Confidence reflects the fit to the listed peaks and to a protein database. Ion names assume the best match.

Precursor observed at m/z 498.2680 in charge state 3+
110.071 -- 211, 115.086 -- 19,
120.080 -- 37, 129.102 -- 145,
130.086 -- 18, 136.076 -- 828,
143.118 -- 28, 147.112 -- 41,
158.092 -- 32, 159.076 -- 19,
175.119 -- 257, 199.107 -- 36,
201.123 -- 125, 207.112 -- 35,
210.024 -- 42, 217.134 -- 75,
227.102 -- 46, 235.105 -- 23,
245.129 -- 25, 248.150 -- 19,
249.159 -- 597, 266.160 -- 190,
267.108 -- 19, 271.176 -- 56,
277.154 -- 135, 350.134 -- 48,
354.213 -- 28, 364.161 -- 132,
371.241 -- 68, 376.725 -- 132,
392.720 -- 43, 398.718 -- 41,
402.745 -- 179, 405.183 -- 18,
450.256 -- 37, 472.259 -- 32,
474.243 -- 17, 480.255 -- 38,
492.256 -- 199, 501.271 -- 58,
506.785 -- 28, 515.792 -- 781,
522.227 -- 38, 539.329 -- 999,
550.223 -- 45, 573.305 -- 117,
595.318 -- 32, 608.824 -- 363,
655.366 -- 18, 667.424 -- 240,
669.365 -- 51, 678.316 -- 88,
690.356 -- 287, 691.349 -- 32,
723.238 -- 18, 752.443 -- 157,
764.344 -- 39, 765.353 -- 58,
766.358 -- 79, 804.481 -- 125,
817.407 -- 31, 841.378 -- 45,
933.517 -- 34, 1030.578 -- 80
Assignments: 110.071 [immonium H], 136.076 [immonium Y], 158.092 [y(1)-NH3], 175.119 [y(1)], 199.107 [PE-CO internal], 207.112 [YA-CO internal], 227.102 [PE internal], 235.105 [YA internal], 249.159 [a(2)], 266.160 [HK internal], 267.108 [EH internal], 277.154 [b(2)], 350.134 [YAD internal], 354.213 [y(3)-NH3], 364.161 [PEH internal], 371.241 [y(3)], 402.745 [y(7)++], 492.256 [PEHK internal], 506.785 [y(9)-H2O++], 515.792 [y(9)++], 539.329 [y(5)], 573.305 [y(10)++], 608.824 [y(11)++], 667.424 [y(6)], 690.356 [y(12)++], 804.481 [y(7)], 933.517 [y(8)], 1030.578 [y(9)]
Putative peptide: LYADPEHKPAPVR
Probability: 0.99
Modifications: none; Molecular formula: C68H105N19O19; Precursor mass error: -0.8 ppm; Intensity explained: 77%; Species: Amycolatopsis mediterranei

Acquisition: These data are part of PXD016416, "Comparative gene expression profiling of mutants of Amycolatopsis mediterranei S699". The sample material stems from Amycolatopsis mediterranei S699. The sample: material: cells. The protein sample was treated with trypsin for digestion. The mass spectrometer was Q Exactive.